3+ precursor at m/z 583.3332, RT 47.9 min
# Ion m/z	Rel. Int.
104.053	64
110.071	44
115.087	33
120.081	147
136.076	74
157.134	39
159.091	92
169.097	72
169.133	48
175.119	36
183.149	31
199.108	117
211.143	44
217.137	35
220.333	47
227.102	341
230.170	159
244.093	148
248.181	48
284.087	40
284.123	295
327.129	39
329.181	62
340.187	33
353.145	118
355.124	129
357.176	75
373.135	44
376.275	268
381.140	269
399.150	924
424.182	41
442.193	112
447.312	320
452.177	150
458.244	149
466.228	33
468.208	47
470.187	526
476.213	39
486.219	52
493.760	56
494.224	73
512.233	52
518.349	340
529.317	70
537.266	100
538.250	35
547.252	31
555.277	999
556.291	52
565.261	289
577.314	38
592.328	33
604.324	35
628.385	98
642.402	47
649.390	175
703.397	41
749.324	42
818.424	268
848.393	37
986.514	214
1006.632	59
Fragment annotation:
mz,ion
104.053,immonium M
159.091,immonium W
230.170,tag ion
284.123,DPA internal
376.275,y1
447.312,y2
518.349,y3
604.324,b3
649.390,y4
703.397,b4
818.424,b5
986.514,b7
Proposed sequence: (+229.16)-WTSVDPALMAAK(+229.16) - 99%
PTMs: a TMT 6/10/11-plex tag on the N-terminus and a TMT 6/10/11-plex tag on K12
Elemental formula: C74[13C]8H132N16[15N]2O21S
Calculated mass: 1746.9744 Da
Mass error: +1.9 ppm
Explained intensity: 26%
Bonds covered: 8 of 11
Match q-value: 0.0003

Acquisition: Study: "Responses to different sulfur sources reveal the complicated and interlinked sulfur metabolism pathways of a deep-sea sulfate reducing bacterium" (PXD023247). Sample from Oceanidesulfovibrio marinus. Sample conditions: run type: fraction series; strain: CS1; material: cells. Cleavage enzyme: trypsin. Which instrument and fragmentation? Q Exactive Plus and HCD.